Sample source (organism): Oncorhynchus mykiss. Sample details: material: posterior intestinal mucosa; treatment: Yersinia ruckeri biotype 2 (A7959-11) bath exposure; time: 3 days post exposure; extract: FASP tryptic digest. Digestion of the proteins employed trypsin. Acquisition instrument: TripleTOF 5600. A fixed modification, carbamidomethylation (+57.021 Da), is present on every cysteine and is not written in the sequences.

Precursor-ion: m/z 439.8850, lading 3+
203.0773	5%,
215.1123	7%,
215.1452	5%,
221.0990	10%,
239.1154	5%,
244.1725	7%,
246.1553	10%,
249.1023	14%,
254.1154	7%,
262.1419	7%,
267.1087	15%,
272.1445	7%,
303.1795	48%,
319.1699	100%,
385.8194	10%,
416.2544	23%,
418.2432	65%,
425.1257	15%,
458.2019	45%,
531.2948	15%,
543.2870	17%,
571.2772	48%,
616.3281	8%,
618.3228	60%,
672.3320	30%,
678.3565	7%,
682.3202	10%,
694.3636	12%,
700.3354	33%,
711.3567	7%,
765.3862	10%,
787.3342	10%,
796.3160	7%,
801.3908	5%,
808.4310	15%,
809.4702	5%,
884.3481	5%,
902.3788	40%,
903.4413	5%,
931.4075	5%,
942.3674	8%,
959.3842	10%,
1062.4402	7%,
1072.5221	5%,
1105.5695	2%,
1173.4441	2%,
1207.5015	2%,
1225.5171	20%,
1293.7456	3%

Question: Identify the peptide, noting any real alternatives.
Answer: DRGELESDLGAR, 0.99

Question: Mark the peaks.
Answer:
m/z 246.1553: y2
m/z 303.1795: y3
m/z 416.2544: y4
m/z 458.2019: b4
m/z 531.2948: y5
m/z 543.2870: a5
m/z 571.2772: b5
m/z 618.3228: y6
m/z 672.3320: a6
m/z 682.3202: b6-H2O
m/z 700.3354: b6
m/z 902.3788: b8

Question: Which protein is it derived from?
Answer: Sodium/potassium-transporting ATPase subunit beta (LOC110523046, A0A8C7LZH7), residues 134 to 145.

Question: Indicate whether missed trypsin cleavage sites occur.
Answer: 1 left uncut: after R2.

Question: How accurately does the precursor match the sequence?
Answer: That is an error of +0.8 ppm, since the calculated m/z is 439.8846.